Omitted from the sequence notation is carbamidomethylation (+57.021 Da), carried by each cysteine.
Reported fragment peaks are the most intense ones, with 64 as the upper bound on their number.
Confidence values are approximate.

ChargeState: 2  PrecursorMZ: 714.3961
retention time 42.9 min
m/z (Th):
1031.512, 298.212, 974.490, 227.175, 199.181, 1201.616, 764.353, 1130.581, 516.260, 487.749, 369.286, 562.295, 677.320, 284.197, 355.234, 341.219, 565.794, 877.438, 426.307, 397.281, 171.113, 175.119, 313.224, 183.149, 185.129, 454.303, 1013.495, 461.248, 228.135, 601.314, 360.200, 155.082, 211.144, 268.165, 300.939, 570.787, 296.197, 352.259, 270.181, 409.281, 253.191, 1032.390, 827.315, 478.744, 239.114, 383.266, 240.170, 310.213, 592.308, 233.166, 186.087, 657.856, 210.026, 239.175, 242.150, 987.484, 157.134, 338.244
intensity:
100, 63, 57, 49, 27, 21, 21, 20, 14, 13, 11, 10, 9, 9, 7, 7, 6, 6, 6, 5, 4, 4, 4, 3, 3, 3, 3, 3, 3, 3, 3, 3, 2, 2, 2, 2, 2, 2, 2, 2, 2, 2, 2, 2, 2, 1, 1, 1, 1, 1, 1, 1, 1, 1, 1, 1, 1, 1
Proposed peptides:
1) LLAVGPLSDTTGQR (confidence 0.99)
Monoisotopic mass: 1426.7780 Da; Intensity explained: 93%; Stretches of unproven order: G12-Q13
Peak annotations: 155.08 = internal GP, 157.13 = internal LA-CO, 171.11 = internal AV, 175.12 = y1, 183.15 = internal PL-CO, 185.13 = internal LA, 186.09 = internal GQ, 199.18 = a2, 211.14 = internal PL, 227.18 = b2, 228.14 = internal AVG, 268.17 = internal GPL, 284.20 = internal LAV, 298.21 = b3, 341.22 = internal LAVG, 360.20 = y3, 369.29 = a4, 397.28 = b4, 426.31 = a5, 454.30 = b5, 461.25 = y4, 478.74 = y9-H2O²⁺, 487.75 = y9²⁺, 516.26 = y10²⁺, 562.30 = y5, 565.79 = y11²⁺, 592.31 = y12-H2O²⁺, 601.31 = y12²⁺, 657.86 = y13²⁺, 677.32 = y6, 764.35 = y7, 877.44 = y8, 974.49 = y9, 1013.50 = y10-H2O, 1031.51 = y10, 1130.58 = y11, 1201.62 = y12

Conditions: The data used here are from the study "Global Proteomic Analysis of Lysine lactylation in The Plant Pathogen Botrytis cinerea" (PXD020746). Mycelia grown in YEPD, lysed in urea buffer, TCA/acetone precipitated, trypsin digested, high-pH reverse-phase fractionated, anti-lactyllysine immunoaffinity enriched; nanoLC C18 reversed-phase, Q Exactive Orbitrap data-dependent MS/MS. Recorded for this sample: organism: Botrytis cinerea; strain: B05.10; material: mycelium; genotype: wild type; medium: YEPD; extract: anti-lactyllysine enriched tryptic peptides. Digestion enzyme: trypsin. Instrument used: Q Exactive HF. Fragmentation used: HCD.